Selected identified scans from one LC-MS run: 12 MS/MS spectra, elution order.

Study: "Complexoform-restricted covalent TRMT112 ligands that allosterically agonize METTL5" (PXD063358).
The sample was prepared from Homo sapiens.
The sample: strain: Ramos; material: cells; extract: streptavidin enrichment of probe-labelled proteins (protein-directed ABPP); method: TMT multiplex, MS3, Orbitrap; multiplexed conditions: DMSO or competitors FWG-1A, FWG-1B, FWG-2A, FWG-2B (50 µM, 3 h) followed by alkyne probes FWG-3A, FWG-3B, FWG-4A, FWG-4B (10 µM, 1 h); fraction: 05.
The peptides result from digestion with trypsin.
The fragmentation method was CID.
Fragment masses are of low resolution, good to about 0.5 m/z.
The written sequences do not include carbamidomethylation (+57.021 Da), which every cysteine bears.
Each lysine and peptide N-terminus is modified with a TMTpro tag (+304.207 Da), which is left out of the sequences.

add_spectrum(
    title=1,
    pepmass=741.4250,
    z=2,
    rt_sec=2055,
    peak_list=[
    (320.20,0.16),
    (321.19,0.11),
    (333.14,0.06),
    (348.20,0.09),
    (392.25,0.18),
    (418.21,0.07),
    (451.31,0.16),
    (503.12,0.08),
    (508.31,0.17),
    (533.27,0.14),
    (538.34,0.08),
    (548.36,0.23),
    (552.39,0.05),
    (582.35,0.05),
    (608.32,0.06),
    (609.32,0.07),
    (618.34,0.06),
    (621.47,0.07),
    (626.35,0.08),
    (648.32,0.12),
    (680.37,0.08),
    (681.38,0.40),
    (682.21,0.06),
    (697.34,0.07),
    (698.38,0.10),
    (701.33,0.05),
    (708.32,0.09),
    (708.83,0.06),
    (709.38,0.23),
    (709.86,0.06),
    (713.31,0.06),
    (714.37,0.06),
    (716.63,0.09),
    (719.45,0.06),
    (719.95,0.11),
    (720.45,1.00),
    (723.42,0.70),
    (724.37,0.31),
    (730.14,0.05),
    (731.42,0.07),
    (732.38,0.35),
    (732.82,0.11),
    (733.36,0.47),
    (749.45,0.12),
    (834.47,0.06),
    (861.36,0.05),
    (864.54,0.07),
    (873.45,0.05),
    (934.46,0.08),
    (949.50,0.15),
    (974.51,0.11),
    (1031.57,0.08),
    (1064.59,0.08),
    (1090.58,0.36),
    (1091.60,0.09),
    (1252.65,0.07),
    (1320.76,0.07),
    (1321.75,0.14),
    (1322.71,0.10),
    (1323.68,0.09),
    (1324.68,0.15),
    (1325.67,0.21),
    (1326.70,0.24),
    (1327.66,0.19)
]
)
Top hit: SPEDQLGK (confidence 0.99)
Monoisotopic mass: 1480.8383 Da
Mass error: -1.9 ppm
Source protein: Protein TASOR (TASOR, Q9UK61)
Taxon: Homo sapiens
Residues the ladder does not order: P2-E3
Peak identities:
- 733.36: b4
- 1090.58: y7
- 732.38: prec-H2O 2+
- 392.25: b1
- 508.31: y2
- 451.31: y1
- 749.45: y4
- 974.51: b6
- 1091.60: y7 13C
- 1031.57: b7
- 731.42: y4-H2O
- 864.54: y5
- 621.47: y3
- 618.34: b3
- 861.36: b5

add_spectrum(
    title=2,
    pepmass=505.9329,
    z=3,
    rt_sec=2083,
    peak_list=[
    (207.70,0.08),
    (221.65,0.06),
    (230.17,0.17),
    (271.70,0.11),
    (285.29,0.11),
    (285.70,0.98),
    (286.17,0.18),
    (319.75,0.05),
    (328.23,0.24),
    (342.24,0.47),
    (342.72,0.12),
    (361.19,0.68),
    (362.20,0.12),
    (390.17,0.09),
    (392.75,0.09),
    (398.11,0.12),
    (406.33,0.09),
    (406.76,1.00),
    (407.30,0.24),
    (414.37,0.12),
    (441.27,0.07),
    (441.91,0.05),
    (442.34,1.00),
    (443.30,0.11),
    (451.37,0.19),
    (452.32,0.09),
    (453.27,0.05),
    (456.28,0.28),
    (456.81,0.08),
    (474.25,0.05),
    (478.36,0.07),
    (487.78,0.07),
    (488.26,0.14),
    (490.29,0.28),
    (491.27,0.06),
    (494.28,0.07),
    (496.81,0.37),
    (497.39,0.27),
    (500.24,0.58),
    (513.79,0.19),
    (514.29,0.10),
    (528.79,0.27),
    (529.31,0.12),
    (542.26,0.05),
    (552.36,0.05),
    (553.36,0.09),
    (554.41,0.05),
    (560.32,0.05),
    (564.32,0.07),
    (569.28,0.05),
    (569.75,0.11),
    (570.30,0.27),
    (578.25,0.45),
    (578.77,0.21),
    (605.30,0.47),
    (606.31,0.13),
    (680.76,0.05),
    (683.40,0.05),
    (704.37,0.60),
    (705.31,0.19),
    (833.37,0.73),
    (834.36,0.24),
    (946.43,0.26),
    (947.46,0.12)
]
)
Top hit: HQLEVDEWR (confidence 0.99)
Monoisotopic mass: 1514.7802 Da
Mass error: -2.2 ppm
Source protein: RUS family member 1 (RUSF1, Q96GQ5)
Taxon: Homo sapiens
Residues the ladder does not order: W8-R9
Peak identities:
- 406.76: b4 2+
- 442.34: b1
- 285.70: b2 2+
- 833.37: y6
- 361.19: y2
- 704.37: y5
- 500.24: prec-H2O 3+
- 342.24: b3 2+
- 605.30: y4
- 578.25: b7 2+
- 490.29: y3
- 456.28: b5 2+
- 570.30: b2
- 528.79: y8-H2O 2+
- 946.43: y7
- 834.36: y6 13C
- 705.31: y5 13C
- 513.79: b6 2+
- 606.31: y4 13C
- 947.46: y7 13C
- 362.20: y2 13C
- 414.37: a1
- 443.30: b1 13C
- 553.36: b2-NH3
- 221.65: b1 2+
- 491.27: y3 13C
- 552.36: b2-H2O
- 683.40: b3
- 569.28: b7-H2O 2+
- 542.26: a2

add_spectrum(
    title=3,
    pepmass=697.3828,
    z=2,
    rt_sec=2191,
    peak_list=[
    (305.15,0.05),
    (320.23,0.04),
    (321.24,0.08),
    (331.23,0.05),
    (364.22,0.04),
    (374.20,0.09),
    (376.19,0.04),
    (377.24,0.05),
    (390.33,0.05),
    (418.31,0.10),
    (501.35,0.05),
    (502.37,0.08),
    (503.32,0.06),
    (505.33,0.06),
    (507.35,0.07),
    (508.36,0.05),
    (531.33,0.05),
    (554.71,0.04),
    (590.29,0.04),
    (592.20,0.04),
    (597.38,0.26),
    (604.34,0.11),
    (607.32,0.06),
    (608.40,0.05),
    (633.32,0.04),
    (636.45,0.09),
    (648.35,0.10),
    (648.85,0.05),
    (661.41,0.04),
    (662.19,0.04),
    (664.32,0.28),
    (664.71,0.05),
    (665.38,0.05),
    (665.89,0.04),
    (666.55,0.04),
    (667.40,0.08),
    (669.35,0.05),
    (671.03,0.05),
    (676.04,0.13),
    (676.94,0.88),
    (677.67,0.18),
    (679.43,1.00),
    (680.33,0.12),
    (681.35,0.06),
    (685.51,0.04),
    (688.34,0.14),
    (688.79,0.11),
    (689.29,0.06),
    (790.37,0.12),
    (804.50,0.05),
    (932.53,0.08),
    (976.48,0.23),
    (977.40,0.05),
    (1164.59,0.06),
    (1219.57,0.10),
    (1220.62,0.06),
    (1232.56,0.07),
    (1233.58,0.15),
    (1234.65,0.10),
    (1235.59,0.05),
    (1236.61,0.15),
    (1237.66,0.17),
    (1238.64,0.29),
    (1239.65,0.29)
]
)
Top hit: LGESLQSAER (confidence 0.90)
Monoisotopic mass: 1392.7533 Da
Mass error: -1.6 ppm
Source protein: Kinesin-like protein KIF20A (KIF20A, O95235)
Taxon: Homo sapiens
Residues the ladder does not order: G2-E3, S4-L5, S7-E9
Peak identities:
- 976.48: y9
- 688.34: prec-H2O 2+
- 790.37: y7
- 604.34: b3
- 1219.57: b9
- 418.31: b1
- 932.53: b6
- 1220.62: b9 13C
- 977.40: y9 13C
- 390.33: a1
- 804.50: b5
- 590.29: y5

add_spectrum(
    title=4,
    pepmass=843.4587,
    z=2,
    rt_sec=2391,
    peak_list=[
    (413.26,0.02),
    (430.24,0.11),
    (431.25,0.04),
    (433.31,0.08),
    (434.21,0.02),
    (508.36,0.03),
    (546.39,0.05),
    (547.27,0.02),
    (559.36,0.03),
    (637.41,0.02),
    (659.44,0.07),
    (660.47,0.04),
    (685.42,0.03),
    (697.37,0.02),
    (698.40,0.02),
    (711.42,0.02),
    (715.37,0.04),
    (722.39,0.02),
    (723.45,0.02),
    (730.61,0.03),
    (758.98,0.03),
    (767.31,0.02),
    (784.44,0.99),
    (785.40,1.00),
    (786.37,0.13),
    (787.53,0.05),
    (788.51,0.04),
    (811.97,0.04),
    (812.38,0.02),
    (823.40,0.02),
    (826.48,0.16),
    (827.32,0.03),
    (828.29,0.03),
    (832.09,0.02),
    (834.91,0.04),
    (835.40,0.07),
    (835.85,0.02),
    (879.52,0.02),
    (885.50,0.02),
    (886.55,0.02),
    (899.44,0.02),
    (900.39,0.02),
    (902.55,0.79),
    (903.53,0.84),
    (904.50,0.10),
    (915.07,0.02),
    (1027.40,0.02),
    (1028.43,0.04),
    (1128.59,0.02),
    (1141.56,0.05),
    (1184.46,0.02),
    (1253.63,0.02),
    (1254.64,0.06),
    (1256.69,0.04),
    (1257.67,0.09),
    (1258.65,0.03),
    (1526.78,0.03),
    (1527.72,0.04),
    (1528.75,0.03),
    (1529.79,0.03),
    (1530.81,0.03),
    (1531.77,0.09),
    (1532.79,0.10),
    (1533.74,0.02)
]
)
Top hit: QLLQDPQEPSAR (confidence 0.99)
Monoisotopic mass: 1684.9069 Da
Mass error: -2.4 ppm
Source protein: rRNA methyltransferase 1, mitochondrial (MRM1, Q6IN84)
Taxon: Homo sapiens
Residues the ladder does not order: P6-Q7, P9-R12
Peak identities:
- 784.44: y7
- 902.55: b5
- 430.24: y4
- 433.31: b1
- 659.44: b3
- 546.39: b2
- 787.53: b4
- 431.25: y4 13C
- 1256.69: b8
- 559.36: y5
- 767.31: y7-NH3
- 434.21: b1 13C
- 899.44: y8
- 885.50: b5-NH3
- 547.27: b2 13C

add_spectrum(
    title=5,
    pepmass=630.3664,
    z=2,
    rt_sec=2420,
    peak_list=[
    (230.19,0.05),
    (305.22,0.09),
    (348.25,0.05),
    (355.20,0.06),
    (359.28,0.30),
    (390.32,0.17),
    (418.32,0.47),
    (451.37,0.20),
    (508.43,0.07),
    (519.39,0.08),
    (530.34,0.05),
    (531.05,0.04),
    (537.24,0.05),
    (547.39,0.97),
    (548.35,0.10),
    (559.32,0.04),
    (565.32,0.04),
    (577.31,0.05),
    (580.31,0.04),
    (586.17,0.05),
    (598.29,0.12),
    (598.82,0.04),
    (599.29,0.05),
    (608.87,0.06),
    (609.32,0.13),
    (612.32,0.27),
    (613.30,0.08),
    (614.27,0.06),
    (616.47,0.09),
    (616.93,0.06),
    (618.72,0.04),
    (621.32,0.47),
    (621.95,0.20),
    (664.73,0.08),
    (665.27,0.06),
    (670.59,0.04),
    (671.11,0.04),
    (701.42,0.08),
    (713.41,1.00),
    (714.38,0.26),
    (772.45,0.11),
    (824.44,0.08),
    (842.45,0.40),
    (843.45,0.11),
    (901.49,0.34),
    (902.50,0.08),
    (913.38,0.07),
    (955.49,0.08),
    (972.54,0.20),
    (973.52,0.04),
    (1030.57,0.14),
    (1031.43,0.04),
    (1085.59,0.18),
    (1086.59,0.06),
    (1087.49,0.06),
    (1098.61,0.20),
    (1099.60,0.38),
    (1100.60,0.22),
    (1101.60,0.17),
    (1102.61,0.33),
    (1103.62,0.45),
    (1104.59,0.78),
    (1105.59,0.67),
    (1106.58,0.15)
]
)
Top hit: IEPGAEALR (confidence 0.99)
Monoisotopic mass: 1258.7206 Da
Mass error: -1.9 ppm
Source protein: Kinesin-like protein KIF18B (KIF18B, Q86Y91)
Taxon: Homo sapiens
Residues the ladder does not order: P3-G4
Peak identities:
- 713.41: y7
- 547.39: b2
- 621.32: prec-H2O 2+
- 418.32: b1
- 842.45: y8
- 901.49: b6
- 359.28: y3
- 714.38: y7 13C
- 972.54: b7
- 1085.59: b8
- 390.32: a1
- 598.29: y6-H2O
- 772.45: b5
- 843.45: y8 13C
- 548.35: b2 13C
- 616.47: a3 or y6
- 701.42: b4
- 902.50: b6 13C
- 519.39: a2
- 824.44: y8-H2O
- 1086.59: b8 13C
- 530.34: b2-NH3
- 559.32: y5
- 973.52: b7 13C

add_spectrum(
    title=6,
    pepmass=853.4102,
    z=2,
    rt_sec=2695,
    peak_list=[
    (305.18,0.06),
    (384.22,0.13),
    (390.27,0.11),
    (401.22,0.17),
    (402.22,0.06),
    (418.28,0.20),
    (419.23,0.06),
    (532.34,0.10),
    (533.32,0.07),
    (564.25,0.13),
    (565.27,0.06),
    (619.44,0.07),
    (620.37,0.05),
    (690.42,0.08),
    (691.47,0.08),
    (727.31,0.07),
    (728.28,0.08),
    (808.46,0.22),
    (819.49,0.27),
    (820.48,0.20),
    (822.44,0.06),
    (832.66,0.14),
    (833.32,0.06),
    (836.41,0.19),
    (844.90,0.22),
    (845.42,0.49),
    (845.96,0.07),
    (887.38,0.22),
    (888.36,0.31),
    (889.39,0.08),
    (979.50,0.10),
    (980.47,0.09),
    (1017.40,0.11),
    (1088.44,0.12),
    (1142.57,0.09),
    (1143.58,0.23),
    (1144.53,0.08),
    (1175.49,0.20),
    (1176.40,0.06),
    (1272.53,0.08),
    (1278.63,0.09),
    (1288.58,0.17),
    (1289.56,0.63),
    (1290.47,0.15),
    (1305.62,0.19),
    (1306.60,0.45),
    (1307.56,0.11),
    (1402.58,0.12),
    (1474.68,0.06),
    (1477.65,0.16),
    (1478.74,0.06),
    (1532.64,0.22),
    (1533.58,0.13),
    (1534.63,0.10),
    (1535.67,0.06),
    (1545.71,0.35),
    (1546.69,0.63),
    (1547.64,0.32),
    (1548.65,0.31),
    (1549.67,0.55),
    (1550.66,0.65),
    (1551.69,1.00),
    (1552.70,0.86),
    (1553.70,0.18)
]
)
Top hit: LNSAECYYPER (confidence 0.90)
Monoisotopic mass: 1704.8102 Da
Mass error: -2.6 ppm
Source protein: Kelch-like ECH-associated protein 1 (KEAP1, Q14145)
Taxon: Homo sapiens
Residues the ladder does not order: E10-R11
Peak identities:
- 819.49: b5
- 887.38: y6
- 418.28: b1
- 1305.62: b8
- 401.22: y3
- 1288.58: y10
- 384.22: y3-NH3
- 564.25: y4
- 1402.58: b9
- 390.27: a1
- 532.34: b2
- 979.50: b6
- 1142.57: b7
- 690.42: b4
- 619.44: b3
- 727.31: y5
- 419.23: b1 13C
- 402.22: y3 13C
- 565.27: y4 13C

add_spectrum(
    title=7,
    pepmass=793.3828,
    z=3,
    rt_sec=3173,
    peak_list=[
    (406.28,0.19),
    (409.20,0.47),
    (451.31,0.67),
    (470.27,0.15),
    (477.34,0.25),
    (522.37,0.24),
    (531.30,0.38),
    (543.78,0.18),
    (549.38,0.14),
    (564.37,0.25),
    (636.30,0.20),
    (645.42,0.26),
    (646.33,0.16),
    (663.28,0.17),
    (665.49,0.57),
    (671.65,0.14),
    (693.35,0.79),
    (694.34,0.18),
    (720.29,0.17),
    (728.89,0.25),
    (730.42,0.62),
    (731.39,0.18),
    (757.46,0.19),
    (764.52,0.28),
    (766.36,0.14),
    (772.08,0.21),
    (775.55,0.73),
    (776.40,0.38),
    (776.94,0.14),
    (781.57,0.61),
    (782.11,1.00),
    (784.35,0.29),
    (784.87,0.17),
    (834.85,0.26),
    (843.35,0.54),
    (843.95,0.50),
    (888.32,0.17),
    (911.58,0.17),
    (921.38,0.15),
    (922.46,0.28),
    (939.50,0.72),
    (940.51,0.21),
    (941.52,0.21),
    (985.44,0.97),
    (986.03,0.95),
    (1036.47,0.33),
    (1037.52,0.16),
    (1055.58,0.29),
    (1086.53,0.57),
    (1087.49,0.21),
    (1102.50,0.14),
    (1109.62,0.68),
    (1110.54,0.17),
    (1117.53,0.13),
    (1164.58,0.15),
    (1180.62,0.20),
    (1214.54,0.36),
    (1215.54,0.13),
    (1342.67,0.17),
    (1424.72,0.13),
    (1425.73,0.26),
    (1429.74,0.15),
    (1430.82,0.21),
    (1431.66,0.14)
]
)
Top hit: QETEFFQQNQTGNIM(ox)SR (confidence 0.99)
Monoisotopic mass: 2377.1293 Da
Mass error: -1.2 ppm
Source protein: Antigen peptide transporter 1 (TAP1, Q03518)
Taxon: Homo sapiens
Residues the ladder does not order: Q1-T3, E4-F5, Q10-T11, M15-S16
Peak identities:
- 985.44: b14 2+
- 693.35: y6
- 939.50: b5
- 1086.53: b6
- 843.35: b11 2+
- 409.20: y3
- 1214.54: b7
- 1036.47: y9
- 922.46: y8
- 645.42: b3-H2O
- 728.89: b9 2+
- 522.37: y4
- 940.51: b5 13C
- 1087.49: b6 13C
- 636.30: y5
- 694.34: y6 13C
- 663.28: b3
- 1342.67: b8
- 1037.52: y9 13C
- 921.38: b5-H2O
- 1164.58: y10
- 1102.50: b16 2+
- 1215.54: b7 13C

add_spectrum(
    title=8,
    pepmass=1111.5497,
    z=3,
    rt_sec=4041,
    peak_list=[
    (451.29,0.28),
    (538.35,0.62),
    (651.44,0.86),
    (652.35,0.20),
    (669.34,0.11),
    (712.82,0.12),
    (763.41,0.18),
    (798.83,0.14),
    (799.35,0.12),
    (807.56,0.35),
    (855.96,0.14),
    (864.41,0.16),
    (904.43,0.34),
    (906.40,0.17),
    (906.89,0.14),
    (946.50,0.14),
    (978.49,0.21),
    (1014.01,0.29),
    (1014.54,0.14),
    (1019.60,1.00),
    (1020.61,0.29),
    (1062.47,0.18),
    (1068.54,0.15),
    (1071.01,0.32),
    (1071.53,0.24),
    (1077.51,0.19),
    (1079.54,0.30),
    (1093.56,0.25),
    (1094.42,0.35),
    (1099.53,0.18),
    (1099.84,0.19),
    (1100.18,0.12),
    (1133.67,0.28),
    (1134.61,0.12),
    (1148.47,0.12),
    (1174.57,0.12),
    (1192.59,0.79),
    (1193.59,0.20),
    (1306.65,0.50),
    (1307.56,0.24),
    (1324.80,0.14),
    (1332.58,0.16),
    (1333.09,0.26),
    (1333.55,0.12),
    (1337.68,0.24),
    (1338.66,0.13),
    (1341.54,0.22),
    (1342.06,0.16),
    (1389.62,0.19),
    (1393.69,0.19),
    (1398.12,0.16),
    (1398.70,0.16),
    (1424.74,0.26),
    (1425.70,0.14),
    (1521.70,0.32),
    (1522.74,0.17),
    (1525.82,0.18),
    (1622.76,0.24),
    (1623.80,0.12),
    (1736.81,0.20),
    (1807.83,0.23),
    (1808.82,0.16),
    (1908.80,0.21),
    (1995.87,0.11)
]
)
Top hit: VDSEENTLNSQTNATSGM(ox)NPDGVLSK (confidence 0.99)
Monoisotopic mass: 3331.6335 Da
Mass error: -1.9 ppm
Source protein: Disks large-associated protein 5 (DLGAP5, Q15398)
Taxon: Homo sapiens
Residues the ladder does not order: V1-E5, G17-M18, P20-D21, G22-V23
Peak identities:
- 1019.60: y7
- 651.44: y3
- 1192.59: b8
- 538.35: y2
- 1306.65: b9
- 807.56: y5
- 904.43: b14 2+
- 1071.01: y18 2+
- 1521.70: b11
- 1079.54: b7
- 1020.61: y7 13C
- 1014.01: y17 2+
- 451.29: y1
- 1133.67: y8
- 1424.74: y11
- 1337.68: y10
- 1622.76: b12
- 1307.56: b9 13C
- 1807.83: b14
- 1341.54: b23 2+
- 1908.80: b15
- 978.49: b6
- 1193.59: b8 13C
- 1736.81: b13
- 652.35: y3 13C
- 1393.69: b10
- 763.41: y12 2+
- 1525.82: y12
- 906.40: y15 2+
- 1522.74: b11 13C
- 1808.82: b14 13C
- 1398.12: b24 2+
- 1332.58: b23-H2O 2+
- 864.41: b5
- 855.96: y14 2+
- 798.83: y13 2+
- 1425.70: y11 13C
- 1338.66: y10 13C
- 1148.47: b19-H2O 2+
- 1134.61: y8 13C
- 1174.57: b8-H2O
- 712.82: y11 2+
- 1623.80: b12 13C
- 1995.87: b16
- 669.34: y10 2+

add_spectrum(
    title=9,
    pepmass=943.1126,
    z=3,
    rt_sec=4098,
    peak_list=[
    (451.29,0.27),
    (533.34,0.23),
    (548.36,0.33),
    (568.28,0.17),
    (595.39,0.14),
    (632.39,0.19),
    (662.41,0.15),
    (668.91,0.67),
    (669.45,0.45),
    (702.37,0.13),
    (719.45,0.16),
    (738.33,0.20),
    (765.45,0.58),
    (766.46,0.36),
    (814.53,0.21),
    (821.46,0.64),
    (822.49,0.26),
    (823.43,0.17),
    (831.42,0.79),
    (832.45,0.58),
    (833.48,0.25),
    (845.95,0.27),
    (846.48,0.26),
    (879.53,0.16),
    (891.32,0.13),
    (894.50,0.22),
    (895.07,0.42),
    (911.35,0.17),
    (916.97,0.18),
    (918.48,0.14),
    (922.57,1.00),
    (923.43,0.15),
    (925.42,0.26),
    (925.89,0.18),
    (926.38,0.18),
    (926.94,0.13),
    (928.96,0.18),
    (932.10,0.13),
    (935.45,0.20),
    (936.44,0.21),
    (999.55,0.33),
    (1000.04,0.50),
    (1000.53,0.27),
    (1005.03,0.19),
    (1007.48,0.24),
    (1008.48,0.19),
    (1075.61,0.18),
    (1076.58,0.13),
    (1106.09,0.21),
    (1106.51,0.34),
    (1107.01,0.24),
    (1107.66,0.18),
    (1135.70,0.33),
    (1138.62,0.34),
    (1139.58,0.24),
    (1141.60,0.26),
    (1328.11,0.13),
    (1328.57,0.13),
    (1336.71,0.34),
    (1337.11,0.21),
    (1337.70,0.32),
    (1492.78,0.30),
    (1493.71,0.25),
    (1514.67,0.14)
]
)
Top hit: IDVSINECYDGSYAGNPQDIHR (confidence 0.90)
Monoisotopic mass: 2826.3204 Da
Mass error: -1.6 ppm
Source protein: Polycomb protein SUZ12 (SUZ12, Q15022)
Taxon: Homo sapiens
Residues the ladder does not order: I1-D2, I5-E7, C8-Y13, P17-R22
Peak identities:
- 765.45: y6
- 766.46: y6 13C
- 1135.70: b18-H2O 2+
- 1007.48: y9
- 533.34: b2
- 814.53: b5-H2O
- 936.44: y8
- 632.39: b3
- 1008.48: y9 13C
- 1075.61: b7
- 911.35: b13 2+
- 719.45: b4
- 879.53: y7
- 918.48: y8-H2O or a6
- 1076.58: b7 13C

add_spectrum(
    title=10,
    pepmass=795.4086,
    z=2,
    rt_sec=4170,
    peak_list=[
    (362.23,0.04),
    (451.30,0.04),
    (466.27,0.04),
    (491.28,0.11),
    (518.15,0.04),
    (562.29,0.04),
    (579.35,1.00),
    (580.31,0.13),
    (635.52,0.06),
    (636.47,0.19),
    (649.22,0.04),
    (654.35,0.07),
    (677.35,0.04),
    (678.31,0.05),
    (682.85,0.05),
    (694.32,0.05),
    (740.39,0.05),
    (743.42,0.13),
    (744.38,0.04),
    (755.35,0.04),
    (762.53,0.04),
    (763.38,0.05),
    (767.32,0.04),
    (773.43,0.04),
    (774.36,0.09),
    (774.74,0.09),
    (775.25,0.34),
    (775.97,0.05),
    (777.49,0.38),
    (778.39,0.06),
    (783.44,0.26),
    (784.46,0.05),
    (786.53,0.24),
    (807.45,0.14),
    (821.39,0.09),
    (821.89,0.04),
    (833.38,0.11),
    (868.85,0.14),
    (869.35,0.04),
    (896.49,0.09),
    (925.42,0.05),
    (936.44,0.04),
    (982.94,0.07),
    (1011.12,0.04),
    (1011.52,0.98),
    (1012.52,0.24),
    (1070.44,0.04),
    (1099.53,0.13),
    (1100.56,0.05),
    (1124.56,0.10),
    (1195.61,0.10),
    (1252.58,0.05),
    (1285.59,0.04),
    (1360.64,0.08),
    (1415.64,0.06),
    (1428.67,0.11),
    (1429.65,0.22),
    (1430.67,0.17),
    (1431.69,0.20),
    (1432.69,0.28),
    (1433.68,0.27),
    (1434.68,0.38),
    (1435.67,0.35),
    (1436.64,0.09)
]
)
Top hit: GEYEIDIAGYR (confidence 0.99)
Monoisotopic mass: 1588.8058 Da
Mass error: -2.0 ppm
Source protein: Pyruvate dehydrogenase phosphatase regulatory subunit, mitochondrial (PDPR, Q8NCN5)
Taxon: Homo sapiens
Residues the ladder does not order: none
Peak identities:
- 579.35: y5
- 1011.52: b6
- 783.44: b4
- 786.53: prec-H2O 2+
- 1012.52: b6 13C
- 636.47: b3-H2O
- 807.45: y7
- 580.31: y5 13C
- 1099.53: y9
- 491.28: b2
- 1124.56: b7
- 1195.61: b8
- 896.49: b5
- 654.35: b3
- 1415.64: b10
- 694.32: y6
- 784.46: b4 13C
- 1100.56: y9 13C
- 1252.58: b9
- 466.27: y4
- 362.23: b1
- 936.44: y8
- 755.35: a4
- 562.29: y5-NH3
- 677.35: y6-NH3

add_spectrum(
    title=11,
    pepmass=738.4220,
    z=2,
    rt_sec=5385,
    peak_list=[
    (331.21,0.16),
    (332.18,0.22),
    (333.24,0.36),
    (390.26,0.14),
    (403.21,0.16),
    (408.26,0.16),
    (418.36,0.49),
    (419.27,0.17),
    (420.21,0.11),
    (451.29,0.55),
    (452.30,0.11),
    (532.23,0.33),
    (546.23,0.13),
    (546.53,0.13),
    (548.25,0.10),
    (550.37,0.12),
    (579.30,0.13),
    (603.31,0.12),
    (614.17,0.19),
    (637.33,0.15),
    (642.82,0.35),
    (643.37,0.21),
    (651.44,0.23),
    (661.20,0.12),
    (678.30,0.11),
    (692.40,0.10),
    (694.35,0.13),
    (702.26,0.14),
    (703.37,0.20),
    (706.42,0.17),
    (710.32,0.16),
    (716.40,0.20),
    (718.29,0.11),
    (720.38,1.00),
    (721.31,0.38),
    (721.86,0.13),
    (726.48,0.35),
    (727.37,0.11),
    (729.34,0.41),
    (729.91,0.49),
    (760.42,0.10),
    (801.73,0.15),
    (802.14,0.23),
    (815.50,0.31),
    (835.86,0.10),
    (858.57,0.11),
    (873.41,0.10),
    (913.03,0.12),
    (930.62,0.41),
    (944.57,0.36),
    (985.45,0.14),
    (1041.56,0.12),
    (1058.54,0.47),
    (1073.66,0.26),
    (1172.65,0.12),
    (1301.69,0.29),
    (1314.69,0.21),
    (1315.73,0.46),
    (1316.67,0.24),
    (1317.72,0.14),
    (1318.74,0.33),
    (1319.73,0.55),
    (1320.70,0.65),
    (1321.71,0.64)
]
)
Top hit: LQGLVEEVER (confidence 0.99)
Monoisotopic mass: 1474.8316 Da
Mass error: -1.5 ppm
Source protein: HAUS augmin-like complex subunit 5 (HAUS5, O94927)
Taxon: Homo sapiens
Residues the ladder does not order: none
Peak identities:
- 418.36: b1
- 729.91: prec-H2O 2+
- 1058.54: y9
- 930.62: y8
- 944.57: b6
- 532.23: y4
- 815.50: b5
- 1301.69: b9
- 1073.66: b7
- 716.40: b4
- 419.27: b1 13C
- 331.21: y5 2+
- 403.21: y3
- 390.26: a1
- 546.23: b2
- 661.20: y5
- 1041.56: y9-NH3
- 1172.65: b8
- 603.31: b3
- 873.41: y7
- 760.42: y6

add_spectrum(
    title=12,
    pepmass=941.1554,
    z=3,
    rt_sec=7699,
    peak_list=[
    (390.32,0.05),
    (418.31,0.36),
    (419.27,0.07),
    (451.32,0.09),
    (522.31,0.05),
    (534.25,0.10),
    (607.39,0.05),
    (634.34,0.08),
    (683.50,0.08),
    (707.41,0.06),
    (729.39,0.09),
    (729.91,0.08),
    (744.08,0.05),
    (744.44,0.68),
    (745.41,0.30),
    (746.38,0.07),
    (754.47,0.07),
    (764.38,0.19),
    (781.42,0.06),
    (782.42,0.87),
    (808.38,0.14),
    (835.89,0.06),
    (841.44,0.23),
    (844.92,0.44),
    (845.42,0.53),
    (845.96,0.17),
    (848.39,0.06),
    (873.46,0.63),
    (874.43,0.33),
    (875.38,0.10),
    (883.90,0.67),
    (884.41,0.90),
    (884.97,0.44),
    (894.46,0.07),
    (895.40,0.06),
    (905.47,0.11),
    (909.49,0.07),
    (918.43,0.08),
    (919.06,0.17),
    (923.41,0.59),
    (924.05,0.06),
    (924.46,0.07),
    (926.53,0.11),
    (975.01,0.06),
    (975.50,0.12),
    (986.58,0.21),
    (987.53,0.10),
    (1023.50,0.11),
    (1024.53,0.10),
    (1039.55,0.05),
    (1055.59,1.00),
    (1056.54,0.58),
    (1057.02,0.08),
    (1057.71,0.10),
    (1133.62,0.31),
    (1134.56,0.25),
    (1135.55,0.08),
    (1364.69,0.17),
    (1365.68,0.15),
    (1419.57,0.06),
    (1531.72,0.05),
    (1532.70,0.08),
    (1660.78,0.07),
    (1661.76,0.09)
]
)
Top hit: LPPAAGDEPPDPNLFIEPITEER (confidence 0.99)
Monoisotopic mass: 2820.4506 Da
Mass error: -2.2 ppm
Source protein: Chromodomain-helicase-DNA-binding protein 8 (CHD8, Q9HCK8)
Taxon: Homo sapiens
Residues the ladder does not order: P2-A4, G6-D7, P9-D11, P12-L14, P18-I19, T20-R23
Peak identities:
- 1055.59: b8
- 884.41: y15 2+
- 744.44: y6
- 873.46: y7
- 1056.54: b8 13C
- 845.42: b14 2+
- 418.31: b1
- 874.43: y7 13C
- 1133.62: y9
- 745.41: y6 13C
- 1134.56: y9 13C
- 986.58: y8
- 1364.69: b11
- 1365.68: b11 13C
- 975.50: b16 2+
- 926.53: b7
- 987.53: y8 13C
- 534.25: y4
- 729.39: y12 2+
- 918.43: b15 2+
- 683.50: b4
- 419.27: b1 13C
- 754.47: b5
- 390.32: a1
- 1039.55: b17 2+